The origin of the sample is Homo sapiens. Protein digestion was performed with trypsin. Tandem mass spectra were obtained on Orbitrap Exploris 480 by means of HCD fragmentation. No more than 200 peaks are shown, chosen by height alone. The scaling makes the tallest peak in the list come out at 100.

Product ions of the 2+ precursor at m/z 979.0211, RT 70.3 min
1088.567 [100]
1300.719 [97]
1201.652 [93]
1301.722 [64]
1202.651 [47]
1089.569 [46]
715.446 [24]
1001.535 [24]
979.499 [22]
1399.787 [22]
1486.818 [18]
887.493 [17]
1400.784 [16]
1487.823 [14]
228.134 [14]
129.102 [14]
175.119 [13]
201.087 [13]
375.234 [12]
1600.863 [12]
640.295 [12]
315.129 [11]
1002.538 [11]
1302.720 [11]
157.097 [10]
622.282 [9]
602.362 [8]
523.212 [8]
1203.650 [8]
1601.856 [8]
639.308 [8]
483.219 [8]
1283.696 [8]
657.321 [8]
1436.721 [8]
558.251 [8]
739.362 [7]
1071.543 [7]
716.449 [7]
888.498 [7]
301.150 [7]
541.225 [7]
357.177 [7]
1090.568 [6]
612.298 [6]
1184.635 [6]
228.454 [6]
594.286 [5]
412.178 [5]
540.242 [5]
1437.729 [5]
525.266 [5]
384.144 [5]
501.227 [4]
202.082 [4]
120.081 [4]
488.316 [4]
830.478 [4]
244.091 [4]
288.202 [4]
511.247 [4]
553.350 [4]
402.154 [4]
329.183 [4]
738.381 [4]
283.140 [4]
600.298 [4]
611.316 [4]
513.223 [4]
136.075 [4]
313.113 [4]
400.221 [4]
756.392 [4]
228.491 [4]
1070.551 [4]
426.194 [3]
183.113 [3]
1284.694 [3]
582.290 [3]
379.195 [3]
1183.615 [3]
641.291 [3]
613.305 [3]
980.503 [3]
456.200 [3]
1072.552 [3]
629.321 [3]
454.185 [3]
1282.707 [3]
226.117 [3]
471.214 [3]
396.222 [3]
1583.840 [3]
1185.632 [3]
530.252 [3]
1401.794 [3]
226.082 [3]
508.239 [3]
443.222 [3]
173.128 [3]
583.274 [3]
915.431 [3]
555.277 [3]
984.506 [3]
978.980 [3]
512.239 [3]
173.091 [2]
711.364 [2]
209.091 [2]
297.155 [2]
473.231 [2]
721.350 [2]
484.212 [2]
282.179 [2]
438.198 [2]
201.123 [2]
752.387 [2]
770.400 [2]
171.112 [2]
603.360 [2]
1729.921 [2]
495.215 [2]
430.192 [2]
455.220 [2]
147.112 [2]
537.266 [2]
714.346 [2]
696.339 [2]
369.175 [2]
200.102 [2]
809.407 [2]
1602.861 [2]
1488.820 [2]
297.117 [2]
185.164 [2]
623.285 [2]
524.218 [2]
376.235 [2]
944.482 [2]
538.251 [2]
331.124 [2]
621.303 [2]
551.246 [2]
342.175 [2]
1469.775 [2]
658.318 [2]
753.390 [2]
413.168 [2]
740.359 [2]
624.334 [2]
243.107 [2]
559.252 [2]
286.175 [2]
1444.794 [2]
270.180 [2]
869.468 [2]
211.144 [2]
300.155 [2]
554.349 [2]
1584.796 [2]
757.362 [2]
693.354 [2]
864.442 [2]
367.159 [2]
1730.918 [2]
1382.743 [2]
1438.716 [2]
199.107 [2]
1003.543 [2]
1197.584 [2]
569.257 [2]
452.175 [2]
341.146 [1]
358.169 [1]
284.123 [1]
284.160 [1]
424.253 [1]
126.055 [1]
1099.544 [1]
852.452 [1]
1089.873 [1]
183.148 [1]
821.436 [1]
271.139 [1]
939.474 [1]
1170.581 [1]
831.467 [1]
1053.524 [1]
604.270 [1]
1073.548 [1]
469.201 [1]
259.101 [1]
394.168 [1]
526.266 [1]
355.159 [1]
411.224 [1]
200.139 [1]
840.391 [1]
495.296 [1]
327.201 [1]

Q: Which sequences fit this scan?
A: GVAENSVVISNGDINLSLR, probability 99%

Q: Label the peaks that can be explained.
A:
ion	m/z
a2	129.10
b2	157.10
internal VA	171.11
internal AE-CO	173.09
internal IS-CO	173.13
y1	175.12
internal IS-H2O	183.11
a3	200.14
internal AE	201.09
internal IS	201.12
internal NS	202.08
internal EN-H2O	226.08
b3	228.13
internal EN	244.09
internal SNG	259.10
internal NSV-H2O	283.14
internal SVV	286.18
y2	288.20
internal AEN-H2O	297.12
internal VAE	300.16
internal NSV	301.15
internal ENS-H2O	313.11
internal AEN	315.13
a4	329.18
internal ENS	331.12
b4	357.18
y3	375.23
y3 13C	376.24
internal NSVV	400.22
internal ENSV	430.19
a5	443.22
b5	471.21
y4	488.32
a6	530.25
b6-H2O	540.24
b6-NH3	541.23
b6	558.25
b6 13C	559.25
y5	602.36
y5 13C	603.36
a7	629.32
b7-H2O	639.31
b7-NH3	640.30
b7	657.32
y6	715.45
y6 13C	716.45
b8-H2O	738.38
b8-NH3	739.36
b8-NH3 13C	740.36
b8	756.39
y7	830.48
b9-NH3	852.45
b9	869.47
y8	887.49
y8 13C	888.50
b10-NH3	939.47
y9-NH3	984.51
y9	1001.54
y9 13C	1002.54
y9 13C2	1003.54
b11-NH3	1053.52
b11	1070.55
y10-NH3	1071.54
y10-NH3 13C	1072.55
y10-NH3 13C2	1073.55
y10	1088.57
y10 13C	1089.57
y10 13C2	1090.57
y11-NH3	1184.64
y11-NH3 13C	1185.63
y11	1201.65
y11 13C	1202.65
y11 13C2	1203.65
y12-H2O	1282.71
y12-NH3	1283.70
y12-NH3 13C	1284.69
y12	1300.72
y12 13C	1301.72
y12 13C2	1302.72
y13	1399.79
y13 13C	1400.78
y13 13C2	1401.79
y14	1486.82
y14 13C	1487.82
y14 13C2	1488.82
y15-NH3	1583.84
y15	1600.86
y15 13C	1601.86
y15 13C2	1602.86

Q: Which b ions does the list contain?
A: b2, b3, b4, b5, b6, b7, b8, b9 and b11.

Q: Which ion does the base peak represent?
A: The annotation at m/z 1088.567 is y10, which stands for the last 10 residues (SNGDINLSLR), charge 1+.

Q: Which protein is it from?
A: Coilin (COIL, P38432), residues 89 to 107.

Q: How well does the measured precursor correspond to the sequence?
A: With a calculated m/z of 979.0211, the error comes to 0.0 ppm.